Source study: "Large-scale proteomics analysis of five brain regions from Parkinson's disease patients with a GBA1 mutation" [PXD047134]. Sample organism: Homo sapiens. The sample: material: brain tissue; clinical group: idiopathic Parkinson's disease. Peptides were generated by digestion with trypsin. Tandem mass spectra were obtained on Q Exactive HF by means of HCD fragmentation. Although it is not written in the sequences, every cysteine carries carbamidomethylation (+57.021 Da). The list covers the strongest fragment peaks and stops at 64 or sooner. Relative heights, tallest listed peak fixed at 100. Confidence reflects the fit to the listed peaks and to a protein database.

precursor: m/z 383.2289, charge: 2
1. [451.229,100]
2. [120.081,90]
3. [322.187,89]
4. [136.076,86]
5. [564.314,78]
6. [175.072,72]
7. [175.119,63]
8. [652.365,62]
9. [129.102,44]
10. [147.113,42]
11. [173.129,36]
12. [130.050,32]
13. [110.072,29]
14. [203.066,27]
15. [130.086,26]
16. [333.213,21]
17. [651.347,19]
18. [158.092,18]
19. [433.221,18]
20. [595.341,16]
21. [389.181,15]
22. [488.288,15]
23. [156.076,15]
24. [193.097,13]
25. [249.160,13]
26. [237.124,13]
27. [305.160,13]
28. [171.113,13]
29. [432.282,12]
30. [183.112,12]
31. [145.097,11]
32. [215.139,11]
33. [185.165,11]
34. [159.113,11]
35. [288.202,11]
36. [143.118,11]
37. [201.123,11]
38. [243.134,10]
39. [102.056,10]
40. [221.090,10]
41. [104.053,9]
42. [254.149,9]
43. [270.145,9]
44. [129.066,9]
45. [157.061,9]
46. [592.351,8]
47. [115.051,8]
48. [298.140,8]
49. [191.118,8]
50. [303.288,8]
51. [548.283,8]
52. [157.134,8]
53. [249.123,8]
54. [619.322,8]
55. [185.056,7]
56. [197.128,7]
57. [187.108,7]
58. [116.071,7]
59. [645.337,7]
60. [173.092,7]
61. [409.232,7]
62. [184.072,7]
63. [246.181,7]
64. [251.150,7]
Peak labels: y1 +K at 147.113, y2 +V at 246.181, y3 +S at 333.213, y4 +V at 432.282, y5 +Y at 595.341, y6 +G at 652.365, b2 +LG at 171.113, y1-H2O at 129.102, y1-NH3 at 130.086, a2 at 143.118, imm. Y at 136.076
ID: LGYVSVK [high]
Modifications: none
Elemental formula: C36H60N8O10
Calculated mass: 764.4432 Da
Precursor error: +0.0 ppm
Backbone bonds with an ion: 6 of 6
Species: Homo sapiens
Stretches of unproven order: none